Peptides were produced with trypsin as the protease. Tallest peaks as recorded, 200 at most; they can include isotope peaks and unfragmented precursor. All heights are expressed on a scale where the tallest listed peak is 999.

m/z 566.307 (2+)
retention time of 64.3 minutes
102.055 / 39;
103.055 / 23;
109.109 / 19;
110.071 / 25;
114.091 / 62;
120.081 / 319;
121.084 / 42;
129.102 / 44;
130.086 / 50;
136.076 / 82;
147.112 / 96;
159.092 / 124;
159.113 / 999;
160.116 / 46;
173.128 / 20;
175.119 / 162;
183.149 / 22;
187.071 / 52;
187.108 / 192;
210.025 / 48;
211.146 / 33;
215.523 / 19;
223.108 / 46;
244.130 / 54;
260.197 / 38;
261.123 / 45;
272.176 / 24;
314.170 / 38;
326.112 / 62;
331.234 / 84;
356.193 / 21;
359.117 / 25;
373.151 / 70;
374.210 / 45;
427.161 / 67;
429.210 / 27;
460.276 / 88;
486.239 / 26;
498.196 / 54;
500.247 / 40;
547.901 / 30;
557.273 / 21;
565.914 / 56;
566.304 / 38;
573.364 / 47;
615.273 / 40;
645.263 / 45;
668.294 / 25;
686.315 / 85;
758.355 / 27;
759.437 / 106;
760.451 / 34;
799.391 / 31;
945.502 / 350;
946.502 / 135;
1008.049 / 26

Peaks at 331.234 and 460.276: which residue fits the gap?
Gap 129.042: glutamate (E), residue mass 129.043.

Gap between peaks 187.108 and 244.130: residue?
For a gap of 57.022, the match is glycine (G), with residue mass 57.021.

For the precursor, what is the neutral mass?
Result 1130.599 Da; calc: (m/z − 1.00728) × 2.

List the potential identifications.
SVGEWLEAIK
Match probability: 99%

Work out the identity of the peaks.
102.055 imm(E), 129.102 y1-H2O, 130.086 y1-NH3, 147.112 y1, 159.092 imm(W), 159.113 a2, 160.116 a2+i, 187.071 internal GE, 187.108 b2, 244.130 b3, 260.197 y2, 314.170 internal LEA, 331.234 y3, 373.151 internal GEW, 429.210 internal EWL, 460.276 y4, 500.247 internal WLEA, 566.304 parent(2+), 573.364 y5, 759.437 y6, 945.502 y8, 946.502 y8+i

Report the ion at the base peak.
The peak at m/z 159.113 belongs to a2, i.e. the first 2 residues (SV), charge 1+, minus CO.

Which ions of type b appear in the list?
b2 and b3.

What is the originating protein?
Ephrin type-A receptor 5 (Epha5, Q60629, Mus musculus), residues 808 to 817; it is shared, with other genes numbering 1.